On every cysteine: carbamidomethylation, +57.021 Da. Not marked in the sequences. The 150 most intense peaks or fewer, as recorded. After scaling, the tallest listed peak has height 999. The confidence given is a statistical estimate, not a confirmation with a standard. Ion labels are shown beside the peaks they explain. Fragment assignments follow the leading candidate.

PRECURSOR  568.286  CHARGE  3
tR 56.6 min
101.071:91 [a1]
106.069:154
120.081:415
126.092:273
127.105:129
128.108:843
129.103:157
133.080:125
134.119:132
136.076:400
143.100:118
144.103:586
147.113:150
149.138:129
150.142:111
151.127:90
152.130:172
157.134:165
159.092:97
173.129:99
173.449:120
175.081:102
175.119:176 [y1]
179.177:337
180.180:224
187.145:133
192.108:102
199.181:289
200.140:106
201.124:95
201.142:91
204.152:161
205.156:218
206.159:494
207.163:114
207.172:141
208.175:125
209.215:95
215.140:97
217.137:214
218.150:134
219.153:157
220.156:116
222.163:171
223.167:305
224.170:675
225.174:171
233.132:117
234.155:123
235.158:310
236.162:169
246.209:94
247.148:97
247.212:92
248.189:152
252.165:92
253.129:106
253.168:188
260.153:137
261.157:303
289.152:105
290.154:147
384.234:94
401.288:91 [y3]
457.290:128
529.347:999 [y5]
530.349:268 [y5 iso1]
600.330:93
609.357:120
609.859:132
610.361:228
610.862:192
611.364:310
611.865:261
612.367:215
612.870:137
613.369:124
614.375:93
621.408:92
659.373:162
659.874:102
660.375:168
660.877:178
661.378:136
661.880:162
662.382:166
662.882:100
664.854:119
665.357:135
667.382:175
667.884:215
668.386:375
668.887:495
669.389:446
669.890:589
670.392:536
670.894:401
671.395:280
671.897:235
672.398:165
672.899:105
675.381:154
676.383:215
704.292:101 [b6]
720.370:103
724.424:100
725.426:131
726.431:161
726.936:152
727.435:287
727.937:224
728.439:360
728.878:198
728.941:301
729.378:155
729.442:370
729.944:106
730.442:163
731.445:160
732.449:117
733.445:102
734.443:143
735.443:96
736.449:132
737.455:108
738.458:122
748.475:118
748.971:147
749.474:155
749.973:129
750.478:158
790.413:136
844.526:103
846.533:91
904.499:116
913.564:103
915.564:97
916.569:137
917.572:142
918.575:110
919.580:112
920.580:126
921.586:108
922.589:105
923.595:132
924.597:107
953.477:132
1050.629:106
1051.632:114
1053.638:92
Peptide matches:
1. QLDEAM(ox)AGDNIGALLR | 60%
Measured neutral mass: 1701.836 Da

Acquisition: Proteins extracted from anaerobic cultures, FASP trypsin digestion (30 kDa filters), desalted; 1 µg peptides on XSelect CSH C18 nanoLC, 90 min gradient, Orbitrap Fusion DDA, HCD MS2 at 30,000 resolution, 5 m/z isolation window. The protease here was trypsin. Data were collected with HCD fragmentation on Orbitrap Fusion Lumos.